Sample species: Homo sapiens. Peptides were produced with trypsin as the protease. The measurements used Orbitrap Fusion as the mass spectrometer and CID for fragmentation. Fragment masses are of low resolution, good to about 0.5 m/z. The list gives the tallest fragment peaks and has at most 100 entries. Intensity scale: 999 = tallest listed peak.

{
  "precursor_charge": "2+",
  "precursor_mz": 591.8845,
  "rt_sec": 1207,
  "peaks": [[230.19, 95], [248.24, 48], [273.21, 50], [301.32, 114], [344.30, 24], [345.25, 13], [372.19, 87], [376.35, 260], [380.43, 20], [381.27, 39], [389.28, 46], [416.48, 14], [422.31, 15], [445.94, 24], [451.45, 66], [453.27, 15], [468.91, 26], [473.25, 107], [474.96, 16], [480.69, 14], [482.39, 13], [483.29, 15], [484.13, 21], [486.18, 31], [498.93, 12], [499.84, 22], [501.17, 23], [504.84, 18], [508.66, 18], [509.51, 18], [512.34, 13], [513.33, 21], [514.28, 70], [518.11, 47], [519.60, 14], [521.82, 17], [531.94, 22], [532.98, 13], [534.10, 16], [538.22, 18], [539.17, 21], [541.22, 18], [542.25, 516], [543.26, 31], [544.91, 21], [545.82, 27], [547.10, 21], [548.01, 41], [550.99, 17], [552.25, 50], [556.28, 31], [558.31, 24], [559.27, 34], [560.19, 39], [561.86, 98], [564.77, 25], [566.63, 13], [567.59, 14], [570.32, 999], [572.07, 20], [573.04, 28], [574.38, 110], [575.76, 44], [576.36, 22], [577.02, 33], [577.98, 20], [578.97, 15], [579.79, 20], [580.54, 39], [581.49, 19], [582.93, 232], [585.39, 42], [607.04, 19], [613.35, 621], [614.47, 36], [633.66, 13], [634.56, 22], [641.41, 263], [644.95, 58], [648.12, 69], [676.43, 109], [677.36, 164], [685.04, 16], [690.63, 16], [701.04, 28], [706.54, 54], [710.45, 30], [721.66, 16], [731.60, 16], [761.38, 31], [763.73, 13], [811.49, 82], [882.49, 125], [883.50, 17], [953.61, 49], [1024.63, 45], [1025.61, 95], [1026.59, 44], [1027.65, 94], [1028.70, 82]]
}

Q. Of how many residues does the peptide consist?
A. 7 residues long.

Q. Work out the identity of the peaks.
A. 273.21 a1; 301.32 b1; 344.30 a2; 372.19 b2; 376.35 y1; 473.25 y2; 514.28 a3; 542.25 b3; 543.26 b3 13C; 570.32 y3; 582.93 precursor-18^2+; 585.39 a4; 613.35 b4; 614.47 b4 13C; 641.41 y4; 710.45 b5; 811.49 y5; 882.49 y6; 883.50 y6 13C

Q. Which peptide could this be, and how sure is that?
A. [TMT6plex]-AAK[Acetyl]APPK[TMT6plex]
Match probability: 99%

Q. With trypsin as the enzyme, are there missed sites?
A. Zero missed sites.

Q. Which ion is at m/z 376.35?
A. The signal at m/z 376.35 is annotated y1: the last residue (K), charge 1+.

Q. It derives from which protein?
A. Nucleolar and coiled-body phosphoprotein 1 (NOLC1, Q14978), residues 156 to 162.

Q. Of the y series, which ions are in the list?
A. y1, y2, y3, y4, y5 and y6.